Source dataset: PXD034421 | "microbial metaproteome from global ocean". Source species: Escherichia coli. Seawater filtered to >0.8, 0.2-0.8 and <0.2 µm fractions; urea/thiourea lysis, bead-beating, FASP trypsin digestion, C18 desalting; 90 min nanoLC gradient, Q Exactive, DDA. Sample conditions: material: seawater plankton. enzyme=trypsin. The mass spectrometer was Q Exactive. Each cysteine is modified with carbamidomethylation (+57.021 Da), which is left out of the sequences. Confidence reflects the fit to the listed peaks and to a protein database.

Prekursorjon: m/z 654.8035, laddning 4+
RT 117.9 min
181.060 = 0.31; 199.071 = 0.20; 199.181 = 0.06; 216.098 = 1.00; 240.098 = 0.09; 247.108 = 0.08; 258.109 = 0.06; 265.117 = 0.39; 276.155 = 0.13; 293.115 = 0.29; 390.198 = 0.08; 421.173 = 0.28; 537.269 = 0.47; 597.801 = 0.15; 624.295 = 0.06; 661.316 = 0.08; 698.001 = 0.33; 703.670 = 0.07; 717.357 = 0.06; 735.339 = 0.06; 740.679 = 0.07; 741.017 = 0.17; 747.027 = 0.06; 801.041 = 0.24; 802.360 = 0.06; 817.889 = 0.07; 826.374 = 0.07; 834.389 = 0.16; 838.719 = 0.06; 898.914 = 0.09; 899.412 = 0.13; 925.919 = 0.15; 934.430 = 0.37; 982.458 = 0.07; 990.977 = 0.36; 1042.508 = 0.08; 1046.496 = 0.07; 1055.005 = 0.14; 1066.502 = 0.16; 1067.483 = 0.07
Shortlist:
  SQYEQLAEQNRKDAEAW[Dioxidation]FNEK, 85%
PTMs: dioxidation on W17 | Chemical formula: C112H166N32O41 | Calculated monoisotopic mass: 2615.1888 Da | Mass error: -1.5 ppm | Protein's organism: Homo sapiens | Observed mass: 2615.185 Da
Peak identities: 199.071 = b2-NH3 | 216.098 = b2 | 240.098 = int. EQ-H2O | 258.109 = int. EQ | 265.117 = int. YE-CO | 276.155 = y2 | 293.115 = int. YE | 390.198 = y3 | 421.173 = int. QYE | 537.269 = y4 | 703.670 = y17+++ | 801.041 = y19+++ | 826.374 = y6 | 834.389 = y13++ | 898.914 = y14++ | 899.412 = y14++ iso1 | 925.919 = y15-NH3++ | 934.430 = y15++ | 982.458 = y16-NH3++ | 990.977 = y16++ | 1046.496 = y17-NH3++ | 1055.005 = y17++